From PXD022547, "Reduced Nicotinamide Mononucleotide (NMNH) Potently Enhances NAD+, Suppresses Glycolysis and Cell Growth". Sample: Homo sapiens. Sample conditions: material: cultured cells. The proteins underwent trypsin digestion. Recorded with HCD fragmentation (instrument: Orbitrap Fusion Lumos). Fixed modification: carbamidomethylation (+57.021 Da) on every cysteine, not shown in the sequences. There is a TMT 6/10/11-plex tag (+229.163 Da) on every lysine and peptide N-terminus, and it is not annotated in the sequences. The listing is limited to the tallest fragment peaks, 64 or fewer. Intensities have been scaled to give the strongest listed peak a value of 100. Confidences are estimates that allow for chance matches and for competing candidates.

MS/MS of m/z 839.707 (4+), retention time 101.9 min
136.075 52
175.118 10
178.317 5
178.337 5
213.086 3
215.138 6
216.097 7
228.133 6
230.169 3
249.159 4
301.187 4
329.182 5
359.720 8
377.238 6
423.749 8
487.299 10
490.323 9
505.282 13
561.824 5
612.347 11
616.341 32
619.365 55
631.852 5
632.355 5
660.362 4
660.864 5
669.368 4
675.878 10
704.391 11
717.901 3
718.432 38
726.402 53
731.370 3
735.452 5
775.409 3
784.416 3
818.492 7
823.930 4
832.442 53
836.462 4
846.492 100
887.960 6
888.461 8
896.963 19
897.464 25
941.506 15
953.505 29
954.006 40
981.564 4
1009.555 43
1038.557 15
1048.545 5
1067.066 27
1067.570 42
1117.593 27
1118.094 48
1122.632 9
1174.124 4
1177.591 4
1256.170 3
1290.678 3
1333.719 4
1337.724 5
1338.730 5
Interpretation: FLEVQYLTGGLIEPDTPGRVPLDEALQR
Conf.: 99%
Calculated monoisotopic mass: 3354.8026 Da; Cleavages seen: 20 of 27; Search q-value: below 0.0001; Protein's organism: Homo sapiens; Measured neutral mass: 3354.799 Da
Identified fragments:
- 175.118: y1+
- 487.299: y4+
- 616.341: y5+
- 731.370: y6+
- 941.506: y8+
- 675.878: y12++
- 726.402: y13++
- 832.442: y15++
- 896.963: y16++
- 953.505: y17++
- 1038.557: y19++
- 1067.066: y20++
- 1117.593: y21++
- 1174.124: y22++
- 377.238: b1+
- 490.323: b2+
- 619.365: b3+
- 718.432: b4+
- 846.492: b5+
- 1009.555: b6+
- 1122.632: b7+
- 1337.724: b10+
- 1333.719: y12-NH3+
- 775.409: y14-NH3++
- 823.930: y15-NH3++
- 887.960: y16-H2O++
- 818.492: a5+
- 981.564: a6+
- 213.086: internal PD
- 215.138: internal LT
- 216.097: internal TGG
- 228.133: internal VQ
- 329.182: internal LTGG
- 136.075: immonium Y
- 230.169: tag ion
- 888.461: y16-H2O++ 13C
- 897.464: y16++ 13C
- 954.006: y17++ 13C
- 1067.570: y20++ 13C
- 1118.094: y21++ 13C
- 1338.730: b10+ 13C